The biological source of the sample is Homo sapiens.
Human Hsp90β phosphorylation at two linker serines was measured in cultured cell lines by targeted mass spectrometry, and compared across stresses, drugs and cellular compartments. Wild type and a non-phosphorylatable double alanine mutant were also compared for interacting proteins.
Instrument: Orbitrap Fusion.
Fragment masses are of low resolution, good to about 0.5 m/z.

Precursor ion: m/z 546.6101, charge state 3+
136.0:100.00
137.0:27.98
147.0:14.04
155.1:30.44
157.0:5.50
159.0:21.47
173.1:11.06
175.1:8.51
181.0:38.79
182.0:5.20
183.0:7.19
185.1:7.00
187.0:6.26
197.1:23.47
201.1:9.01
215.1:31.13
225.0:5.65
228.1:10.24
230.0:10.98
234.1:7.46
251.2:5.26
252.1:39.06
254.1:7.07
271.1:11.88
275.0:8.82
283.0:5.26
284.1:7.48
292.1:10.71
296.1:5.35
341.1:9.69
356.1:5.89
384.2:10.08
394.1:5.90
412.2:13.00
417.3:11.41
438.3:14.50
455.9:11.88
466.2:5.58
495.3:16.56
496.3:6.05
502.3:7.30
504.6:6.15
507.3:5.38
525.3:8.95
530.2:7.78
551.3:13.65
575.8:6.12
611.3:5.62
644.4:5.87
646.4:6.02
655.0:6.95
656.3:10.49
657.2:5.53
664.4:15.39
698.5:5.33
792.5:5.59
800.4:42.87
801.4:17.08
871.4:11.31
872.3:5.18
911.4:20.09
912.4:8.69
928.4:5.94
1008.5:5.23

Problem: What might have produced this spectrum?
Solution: EISSAAAHSQPFAWK[+8.0142] - confident, 99%

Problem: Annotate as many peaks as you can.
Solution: {"155.1": "y1", "159.0": "W immonium", "215.1": "a2", "225.0": "b2-18", "341.1": "y2", "384.2": "b8^2+ or y10^3+", "394.1": "y3-18", "412.2": "y3", "417.3": "b4", "575.8": "y10^2+", "611.3": "y11^2+", "655.0": "y12^2+", "656.3": "y5", "657.2": "y5 isotope", "698.5": "y13^2+", "871.4": "y7", "872.3": "y7 isotope", "1008.5": "y8"}

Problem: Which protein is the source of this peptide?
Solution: Gem-associated protein 4 (GEMIN4, P57678), residues 52 to 66.

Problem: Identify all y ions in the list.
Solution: y1, y2, y3, y5, y7, y8, y10, y11, y12 and y13.

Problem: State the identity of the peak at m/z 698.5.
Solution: The ion observed at m/z 698.5 is y13^2+. It represents the last 13 residues (SSAAAHSQPFAWK), charge 2+.